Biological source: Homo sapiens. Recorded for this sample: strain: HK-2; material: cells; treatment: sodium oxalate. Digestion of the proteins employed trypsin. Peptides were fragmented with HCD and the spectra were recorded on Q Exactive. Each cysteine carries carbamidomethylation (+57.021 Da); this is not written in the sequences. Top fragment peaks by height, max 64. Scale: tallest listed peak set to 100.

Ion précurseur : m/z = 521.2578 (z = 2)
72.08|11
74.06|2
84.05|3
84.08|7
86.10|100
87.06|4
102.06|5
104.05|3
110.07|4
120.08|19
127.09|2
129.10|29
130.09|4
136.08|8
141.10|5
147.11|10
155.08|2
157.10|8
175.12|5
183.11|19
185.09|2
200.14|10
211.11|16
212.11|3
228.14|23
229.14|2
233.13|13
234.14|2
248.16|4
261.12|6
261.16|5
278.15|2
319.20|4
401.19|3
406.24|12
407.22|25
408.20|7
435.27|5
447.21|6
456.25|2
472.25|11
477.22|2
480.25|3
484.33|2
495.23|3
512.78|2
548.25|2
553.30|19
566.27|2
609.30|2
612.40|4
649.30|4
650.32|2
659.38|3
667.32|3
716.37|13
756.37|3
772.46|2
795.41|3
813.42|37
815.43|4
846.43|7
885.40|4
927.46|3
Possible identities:
- GVEFETTMK (prob. 0.90)
Elemental formula: C45H72N10O16S; Theoretical neutral mass: 1040.4848 Da; Matched intensity: 21%; Bond coverage: 6 of 8; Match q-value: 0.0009; From protein: Ubiquitin carboxyl-terminal hydrolase 14 (USP14, P54578); Location: 248-256; Protein's organism: Homo sapiens; Cleavage: one end was not made by the enzyme; Order not fixed by the main ion series: G1-V2
Ion assignments:
* 72.08 = Imm-V
* 74.06 = Imm-T
* 84.05 = Imm-E-H2O
* 84.08 = Imm-K-NH3
* 102.06 = Imm-E
* 104.05 = Imm-M
* 120.08 = Imm-F
* 129.10 = a2
* 130.09 = y1-NH3
* 147.11 = y1
* 157.10 = b2
* 278.15 = y2
* 480.25 = y4
* 609.30 = y5
* 756.37 = y6
* 885.40 = y7